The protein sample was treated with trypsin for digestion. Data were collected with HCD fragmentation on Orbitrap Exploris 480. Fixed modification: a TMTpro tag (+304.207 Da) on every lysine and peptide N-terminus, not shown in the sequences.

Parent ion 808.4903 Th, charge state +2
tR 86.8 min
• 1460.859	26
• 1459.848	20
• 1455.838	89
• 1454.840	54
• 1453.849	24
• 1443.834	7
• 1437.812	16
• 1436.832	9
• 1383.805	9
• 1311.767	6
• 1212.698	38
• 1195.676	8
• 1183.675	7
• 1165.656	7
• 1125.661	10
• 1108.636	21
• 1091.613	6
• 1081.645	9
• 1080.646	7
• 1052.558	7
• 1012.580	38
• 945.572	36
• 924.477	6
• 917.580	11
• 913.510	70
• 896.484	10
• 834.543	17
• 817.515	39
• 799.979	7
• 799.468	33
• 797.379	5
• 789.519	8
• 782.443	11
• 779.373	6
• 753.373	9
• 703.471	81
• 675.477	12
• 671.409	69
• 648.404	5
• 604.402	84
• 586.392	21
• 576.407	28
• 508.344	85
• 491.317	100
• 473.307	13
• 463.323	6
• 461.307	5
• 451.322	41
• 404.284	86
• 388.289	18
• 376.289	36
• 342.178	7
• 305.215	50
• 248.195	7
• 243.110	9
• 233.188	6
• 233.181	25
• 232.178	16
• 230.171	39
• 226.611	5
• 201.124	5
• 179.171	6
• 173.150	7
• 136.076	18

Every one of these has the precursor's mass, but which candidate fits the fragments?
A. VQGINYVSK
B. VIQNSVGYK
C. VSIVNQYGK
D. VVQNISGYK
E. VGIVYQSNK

Answer: C

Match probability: 99%
Peak identities:
ion	m/z
y1	451.322
y2	508.344
y3	671.409
y4	799.468
y5	913.510
y6	1012.580
y7	1125.661
y8	1212.698
b1	404.284
b2	491.317
b3	604.402
b4	703.471
b5	817.515
b6	945.572
b7	1108.636
b8	1165.656
y4-NH3	782.443
y5-NH3	896.484
y8-NH3	1195.676
b2-H2O	473.307
b3-H2O	586.392
b7-NH3	1091.613
a1	376.289
a2	463.323
a3	576.407
a4	675.477
a5	789.519
a6	917.580
a7	1080.646
p-NH3^2	799.979
int(SI)	201.124
int(NQ)	243.110
int(VNQ)	342.178
imm Y	136.076
cleaved tag	305.215
a7 iso1	1081.645